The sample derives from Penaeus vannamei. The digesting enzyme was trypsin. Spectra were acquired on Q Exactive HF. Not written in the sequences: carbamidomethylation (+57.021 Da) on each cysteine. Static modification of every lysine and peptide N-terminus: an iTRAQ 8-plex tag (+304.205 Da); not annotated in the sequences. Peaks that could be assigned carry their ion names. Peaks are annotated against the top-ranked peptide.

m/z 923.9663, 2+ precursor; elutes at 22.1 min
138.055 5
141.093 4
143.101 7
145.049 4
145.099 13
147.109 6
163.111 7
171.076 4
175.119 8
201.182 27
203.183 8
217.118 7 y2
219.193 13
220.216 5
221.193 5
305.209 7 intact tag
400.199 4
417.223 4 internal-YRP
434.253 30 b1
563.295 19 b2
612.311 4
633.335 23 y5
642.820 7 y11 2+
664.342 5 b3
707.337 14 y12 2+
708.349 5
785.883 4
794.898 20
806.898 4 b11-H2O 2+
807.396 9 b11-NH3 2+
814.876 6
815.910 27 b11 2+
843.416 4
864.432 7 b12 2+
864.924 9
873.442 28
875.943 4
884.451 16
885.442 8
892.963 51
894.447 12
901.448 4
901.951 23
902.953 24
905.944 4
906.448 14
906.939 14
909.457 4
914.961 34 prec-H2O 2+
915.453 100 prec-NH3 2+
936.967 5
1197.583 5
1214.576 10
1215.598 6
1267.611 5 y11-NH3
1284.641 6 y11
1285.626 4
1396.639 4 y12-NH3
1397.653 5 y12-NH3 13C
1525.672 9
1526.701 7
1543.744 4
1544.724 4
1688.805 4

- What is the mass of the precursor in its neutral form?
  It is 1845.918 Da, since (m/z − 1.00728) × 2 gives that value.

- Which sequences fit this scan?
  - EETSSGYRPYRPT - 0.99

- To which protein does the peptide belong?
  EGF-like domain-containing protein (C7M84_016832, A0A3R7QEV9), residues 334 to 346.

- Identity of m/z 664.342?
  What appears at m/z 664.342 is b3, namely the first 3 residues (EET), charge 1+.